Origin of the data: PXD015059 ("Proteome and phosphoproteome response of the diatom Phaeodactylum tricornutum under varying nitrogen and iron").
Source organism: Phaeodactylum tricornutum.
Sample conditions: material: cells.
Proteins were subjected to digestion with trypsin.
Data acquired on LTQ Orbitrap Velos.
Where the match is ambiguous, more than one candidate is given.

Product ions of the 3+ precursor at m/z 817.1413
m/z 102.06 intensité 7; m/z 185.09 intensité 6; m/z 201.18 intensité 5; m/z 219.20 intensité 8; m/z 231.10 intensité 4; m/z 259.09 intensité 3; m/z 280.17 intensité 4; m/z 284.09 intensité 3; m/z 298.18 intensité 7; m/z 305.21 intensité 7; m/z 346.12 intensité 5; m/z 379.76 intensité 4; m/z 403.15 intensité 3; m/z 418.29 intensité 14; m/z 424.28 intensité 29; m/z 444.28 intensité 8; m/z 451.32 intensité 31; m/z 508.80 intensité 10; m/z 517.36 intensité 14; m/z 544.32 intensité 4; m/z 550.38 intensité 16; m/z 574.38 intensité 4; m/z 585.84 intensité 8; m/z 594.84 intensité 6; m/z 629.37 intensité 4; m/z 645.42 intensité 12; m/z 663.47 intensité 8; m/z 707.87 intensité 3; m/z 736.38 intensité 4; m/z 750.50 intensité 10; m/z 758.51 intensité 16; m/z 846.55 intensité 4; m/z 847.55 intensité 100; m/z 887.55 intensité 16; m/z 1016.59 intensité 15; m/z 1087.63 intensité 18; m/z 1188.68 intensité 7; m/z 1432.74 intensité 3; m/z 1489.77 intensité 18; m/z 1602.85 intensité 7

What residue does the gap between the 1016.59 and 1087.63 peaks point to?
Difference 71.04, in line with alanine (A) (residue mass 71.04).

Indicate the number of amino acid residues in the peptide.
The peptide is 18 residues long.

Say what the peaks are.
y(1) at 451.32, y(2) at 550.38, y(3) at 663.47, y(4) at 750.50, y(5) at 847.55, y(5) 2+ at 424.28, b(1) at 418.29, b(2) at 517.36, b(3) at 574.38, b(4) at 645.42, b(5) at 758.51, b(6) at 887.55, b(7) at 1016.59, b(8) at 1087.63, b(9) at 1188.68, b(11) at 1432.74, b(12) at 1489.77, b(13) at 1602.85, internal PS at 185.09, internal TQ[Deamidated] at 231.10, internal EE at 259.09, internal IPS-H2O at 280.17, internal IPS at 298.18, internal TQ[Deamidated]D at 346.12, internal TQ[Deamidated]DG at 403.15, Imm-E at 102.06, tag ion at 305.21

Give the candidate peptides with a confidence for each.
#1 [iTRAQ8plex]-LVGALEEATQ[Deamidated]DGIPSLVK[iTRAQ8plex] | probable

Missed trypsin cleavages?
No site was missed.

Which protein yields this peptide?
UDP-Glucose-Pyrophosphorylase/Phosphoglucomutase (UGP/PGM, B7GE51), residues 400 to 417.

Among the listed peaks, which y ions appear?
y1, y2, y3, y4 and y5.

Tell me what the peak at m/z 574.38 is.
At m/z 574.38: b(3), corresponding to the first 3 residues (LVG), charge 1+.